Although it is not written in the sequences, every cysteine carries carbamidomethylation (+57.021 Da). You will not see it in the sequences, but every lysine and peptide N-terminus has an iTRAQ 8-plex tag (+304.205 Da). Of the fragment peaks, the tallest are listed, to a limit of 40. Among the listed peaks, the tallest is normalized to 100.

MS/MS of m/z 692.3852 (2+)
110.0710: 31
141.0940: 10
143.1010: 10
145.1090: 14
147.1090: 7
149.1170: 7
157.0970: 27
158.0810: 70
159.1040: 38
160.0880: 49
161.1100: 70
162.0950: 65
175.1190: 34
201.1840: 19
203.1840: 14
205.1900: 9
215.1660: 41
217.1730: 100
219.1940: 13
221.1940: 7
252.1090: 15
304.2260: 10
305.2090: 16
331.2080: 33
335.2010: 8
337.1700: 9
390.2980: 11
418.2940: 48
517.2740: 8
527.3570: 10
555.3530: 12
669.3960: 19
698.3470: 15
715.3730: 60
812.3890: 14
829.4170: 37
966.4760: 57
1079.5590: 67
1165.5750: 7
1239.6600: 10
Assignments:
- y1 +R, 175.12
- y3 +GV, 331.21
- y5 +GE, 517.27
- y7 +PT, 715.37
- y8 +N, 829.42
- y9 +H, 966.48
- b1 +L, 418.29
- b2 +H, 555.35
- b3 +N, 669.40
- y7-NH3, 698.35
- y8-NH3, 812.39
- a1, 390.30
- a2, 527.36
- imm H, 110.07
ID: LHNPTGEGVR
Confidence: 0.99
Also possible: none
Modifications: only the fixed ones; Elemental formula: C52[13C]7H98N19[15N]O18; Calculated mass: 1382.7573 Da; Precursor error: -1.1 ppm; Explained intensity: 35%; Cleavages seen: 6 of 9; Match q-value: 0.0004; Protein: MI domain-containing protein (PHATRDRAFT_50049, B7GCR5); Position in protein: 18-27; Organism: Phaeodactylum tricornutum; Measured neutral mass: 1382.756 Da; Stretches of unproven order: P4-T5, G6-E7, G8-V9

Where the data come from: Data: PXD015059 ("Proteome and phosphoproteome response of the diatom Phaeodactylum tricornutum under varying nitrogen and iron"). Organism(s): Phaeodactylum tricornutum. Conditions of this sample: material: cells. Cleaved with trypsin. Measurements were performed with LTQ Orbitrap Velos as the instrument.